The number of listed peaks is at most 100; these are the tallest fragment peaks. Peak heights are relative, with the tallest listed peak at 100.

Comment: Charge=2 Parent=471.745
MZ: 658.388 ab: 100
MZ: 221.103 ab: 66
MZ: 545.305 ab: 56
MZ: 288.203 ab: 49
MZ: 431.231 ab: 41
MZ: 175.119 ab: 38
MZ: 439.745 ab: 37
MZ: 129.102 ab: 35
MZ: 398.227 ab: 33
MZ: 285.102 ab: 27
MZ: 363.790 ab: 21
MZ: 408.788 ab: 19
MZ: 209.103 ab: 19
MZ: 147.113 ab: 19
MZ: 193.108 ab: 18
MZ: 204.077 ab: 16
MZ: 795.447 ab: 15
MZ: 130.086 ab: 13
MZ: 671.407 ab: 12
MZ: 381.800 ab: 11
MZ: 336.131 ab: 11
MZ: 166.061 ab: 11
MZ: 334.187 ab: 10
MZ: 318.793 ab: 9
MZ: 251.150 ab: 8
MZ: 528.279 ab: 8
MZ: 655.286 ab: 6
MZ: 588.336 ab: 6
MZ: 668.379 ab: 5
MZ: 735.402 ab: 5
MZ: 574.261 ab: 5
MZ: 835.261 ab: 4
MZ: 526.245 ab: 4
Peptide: M[+15.9949]HLQEIR
Confidence: 99%
Runners-up: -
Modified residues: oxidation on M1 | Molecular formula: C39H67N13O12S | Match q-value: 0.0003 | Taxon: Homo sapiens | Measured neutral mass: 941.475 Da
Ions assigned: 175.119 -> y1 | 221.103 -> b2-64 | 251.150 -> HL internal | 285.102 -> b2 | 288.203 -> y2 | 334.187 -> b3-64 | 398.227 -> y6^2 | 439.745 -> prec-64^2 | 526.245 -> b4 | 528.279 -> y4-17 | 545.305 -> y4 | 655.286 -> b5 | 658.388 -> y5 | 795.447 -> y6

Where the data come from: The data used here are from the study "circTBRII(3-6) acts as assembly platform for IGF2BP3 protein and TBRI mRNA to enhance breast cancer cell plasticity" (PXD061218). Derived from Homo sapiens. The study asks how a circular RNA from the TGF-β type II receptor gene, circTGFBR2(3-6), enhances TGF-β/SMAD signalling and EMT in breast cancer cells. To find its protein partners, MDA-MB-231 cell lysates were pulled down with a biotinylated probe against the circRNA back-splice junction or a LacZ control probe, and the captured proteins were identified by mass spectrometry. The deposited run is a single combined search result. Conditions of this sample: strain: MDA-MB-231; material: cell lysate; extract: RNA pull-down with biotinylated antisense probe, on-bead tryptic digest. The proteins underwent trypsin digestion. Acquisition details: instrument Orbitrap Exploris 480, fragmentation HCD.